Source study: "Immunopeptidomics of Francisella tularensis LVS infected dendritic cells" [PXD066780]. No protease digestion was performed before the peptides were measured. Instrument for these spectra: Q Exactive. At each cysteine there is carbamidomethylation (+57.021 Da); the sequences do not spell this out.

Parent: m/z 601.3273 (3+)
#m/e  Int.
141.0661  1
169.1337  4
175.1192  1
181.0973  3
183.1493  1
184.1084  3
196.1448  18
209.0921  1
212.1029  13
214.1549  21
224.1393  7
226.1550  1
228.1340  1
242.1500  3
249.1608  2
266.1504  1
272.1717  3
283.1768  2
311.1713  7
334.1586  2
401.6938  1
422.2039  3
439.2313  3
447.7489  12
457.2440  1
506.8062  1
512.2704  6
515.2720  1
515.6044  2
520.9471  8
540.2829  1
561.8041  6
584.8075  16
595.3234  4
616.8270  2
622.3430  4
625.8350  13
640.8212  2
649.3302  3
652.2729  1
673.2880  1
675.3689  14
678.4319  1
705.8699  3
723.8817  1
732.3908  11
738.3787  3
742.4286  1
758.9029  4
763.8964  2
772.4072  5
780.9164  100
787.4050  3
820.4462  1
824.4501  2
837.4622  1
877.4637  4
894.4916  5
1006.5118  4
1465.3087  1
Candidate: QLPNVQVEGPTPNRPR (high)
Modifications: none
Formula: C77H128N26O24
Precursor mass error: +0.3 ppm
Explained intensity: 74%
Backbone bonds with an ion: 10 of 15
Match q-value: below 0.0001
Protein match: Cytokine receptor common subunit beta (Csf2rb, P26955)
Residues: 568-583
Species: Mus musculus
Neutral mass: 1800.960 Da
Peak assignments: 175.1192 -> y1 +R | 272.1717 -> y2 +P | 837.4622 -> y7 | 894.4916 -> y8 +G | 447.7489 -> y8++ | 512.2704 -> y9++ +E | 561.8041 -> y10++ +V | 625.8350 -> y11++ +Q | 675.3689 -> y12++ +V | 732.3908 -> y13++ +N | 780.9164 -> y14++ +P | 520.9471 -> y14+++ | 242.1500 -> b2 +QL | 622.3430 -> y5-NH3 | 820.4462 -> y7-NH3 | 877.4637 -> y8-NH3 | 439.2313 -> y8-NH3++ | 1006.5118 -> y9-NH3 | 616.8270 -> y11-H2O++ | 723.8817 -> y13-NH3++ | 772.4072 -> y14-NH3++ | 224.1393 -> b2-H2O | 214.1549 -> a2 | 595.3234 -> p-H2O+++ | 184.1084 -> internal PN-CO | 212.1029 -> internal PN | 228.1340 -> internal VQ | 311.1713 -> internal PNV